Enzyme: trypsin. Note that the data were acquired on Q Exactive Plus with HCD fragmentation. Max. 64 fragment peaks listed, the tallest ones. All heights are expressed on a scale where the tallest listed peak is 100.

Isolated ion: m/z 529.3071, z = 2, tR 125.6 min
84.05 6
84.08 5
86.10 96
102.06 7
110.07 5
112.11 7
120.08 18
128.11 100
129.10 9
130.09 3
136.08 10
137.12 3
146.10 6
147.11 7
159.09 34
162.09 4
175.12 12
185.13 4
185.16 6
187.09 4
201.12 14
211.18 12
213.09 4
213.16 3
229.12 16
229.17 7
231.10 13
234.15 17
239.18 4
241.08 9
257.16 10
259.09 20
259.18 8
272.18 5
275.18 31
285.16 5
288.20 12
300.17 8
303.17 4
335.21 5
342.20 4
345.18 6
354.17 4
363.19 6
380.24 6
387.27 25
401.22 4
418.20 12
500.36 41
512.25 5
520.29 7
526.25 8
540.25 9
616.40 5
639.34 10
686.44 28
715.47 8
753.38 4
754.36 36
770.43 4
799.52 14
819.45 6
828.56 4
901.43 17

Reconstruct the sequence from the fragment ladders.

The uncharged mass of the precursor at m/z 529.3071 (2+) is 1056.600 Da.

We read the y series from the C-terminus, starting from water plus a proton (19.018):
y1 175.12: +156.10 = R
y2 288.20: +113.08 = L/I
y3 387.27: +99.07 = V
y4 500.36: +113.09 = L/I
y5 686.44: +186.08 = W
y6 799.52: +113.08 = L/I
Between the last y ion and the whole peptide (MH+): 258.09 = possibly E + E

These steps get as far as [gap 258.09]LWLVLR, leaving the gaps open. Mass does not tell L from I, so L stands for either.

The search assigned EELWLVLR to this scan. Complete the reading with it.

258.09 Da is EE, whose residues add up to 258.085.
Its calculated mass is 1056.597 Da, and the precursor gives 1056.600.

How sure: 99%
Peak identities: 175.12 -> y1, 288.20 -> y2, 387.27 -> y3, 500.36 -> y4, 686.44 -> y5, 799.52 -> y6, 259.09 -> b2, 335.21 -> y5-NH3++, 241.08 -> b2-H2O, 354.17 -> b3-H2O, 540.25 -> b4-H2O, 102.06 -> a1, 231.10 -> a2, 84.05 -> imm E-H2O, 86.10 -> imm L/I, 159.09 -> imm W